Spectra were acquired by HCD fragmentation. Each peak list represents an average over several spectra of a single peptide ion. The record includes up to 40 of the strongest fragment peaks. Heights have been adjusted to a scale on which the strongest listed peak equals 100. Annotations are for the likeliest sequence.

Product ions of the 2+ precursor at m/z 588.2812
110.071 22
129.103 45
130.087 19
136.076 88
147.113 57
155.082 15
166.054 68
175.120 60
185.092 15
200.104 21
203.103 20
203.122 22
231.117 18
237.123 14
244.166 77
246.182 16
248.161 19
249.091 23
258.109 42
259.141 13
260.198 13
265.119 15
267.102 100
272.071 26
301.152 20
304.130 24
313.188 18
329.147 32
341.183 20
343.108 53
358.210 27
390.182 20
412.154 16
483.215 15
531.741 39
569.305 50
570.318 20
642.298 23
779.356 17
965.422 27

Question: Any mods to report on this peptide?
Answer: No, none.

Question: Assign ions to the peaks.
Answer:
175.120 → y1
531.741 → y9(2+)
965.422 → y8
642.298 → y5
110.071 → Imm-H
390.182 → y6(2+)
779.356 → y6
483.215 → y8(2+)

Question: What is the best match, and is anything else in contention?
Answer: {"LPGEHNEHSR": "99%"}

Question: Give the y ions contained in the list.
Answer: y1, y5, y6, y8 and y9.

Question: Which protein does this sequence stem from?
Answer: Putative L-lactate dehydrogenase operon regulatory protein (lldR, P0ACL7), residues 245 to 254.

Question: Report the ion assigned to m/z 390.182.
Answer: The ion y6(2+) accounts for m/z 390.182: the last 6 residues (HNEHSR), charge 2+.